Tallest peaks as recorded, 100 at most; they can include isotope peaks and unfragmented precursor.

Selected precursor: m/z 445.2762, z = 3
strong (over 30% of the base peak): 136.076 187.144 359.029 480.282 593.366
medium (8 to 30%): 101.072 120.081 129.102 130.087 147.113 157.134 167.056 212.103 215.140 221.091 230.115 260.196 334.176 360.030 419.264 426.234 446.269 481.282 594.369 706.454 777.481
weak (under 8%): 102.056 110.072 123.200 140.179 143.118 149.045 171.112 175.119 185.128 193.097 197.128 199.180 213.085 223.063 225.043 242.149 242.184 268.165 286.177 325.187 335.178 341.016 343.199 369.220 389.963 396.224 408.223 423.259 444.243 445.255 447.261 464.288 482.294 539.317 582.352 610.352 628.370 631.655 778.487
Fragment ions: 147.113 [y(1)], 260.196 [y(2)], 423.259 [y(3)], 480.282 [y(4)], 593.366 [y(5)], 706.454 [y(6)], 777.481 [y(7)], 215.140 [b(2)], 343.199 [b(3)], 628.370 [b(6)], 129.102 [y(1)-H2O], 130.087 [y(1)-NH3], 242.184 [y(2)-H2O], 197.128 [b(2)-H2O], 325.187 [b(3)-H2O], 426.234 [b(4)-H2O], 539.317 [b(5)-H2O], 610.352 [b(6)-H2O], 187.144 [a(2)], 143.118 [internal LG-CO], 157.134 [internal IA-CO], 171.112 [internal LG], 185.128 [internal IA], 193.097 [internal GY-CO], 212.103 [internal QT-H2O], 221.091 [internal GY], 230.115 [internal QT], 242.149 [internal LQ], 268.165 [internal TIA-H2O], 286.177 [internal TIA], 334.176 [internal LGY], 447.261 [internal LLGY], 101.072 [imm Q], 136.076 [imm Y], 335.178 [internal LGY iso1], 481.282 [y(4) iso1], 594.369 [y(5) iso1], 778.487 [y(7) iso1]
Assignment: TLQTIALLGYLK (prob. 0.99)
Mods: none
Error: +3.8 ppm
Matched intensity: 64%
Taxon: Homo sapiens
Order taken from the database: T1-L2, T4-I5

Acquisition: Source species: Homo sapiens. The sample: material: cell line; strain: OVCAR3. Digestion protease: trypsin. The spectra were recorded with HCD fragmentation.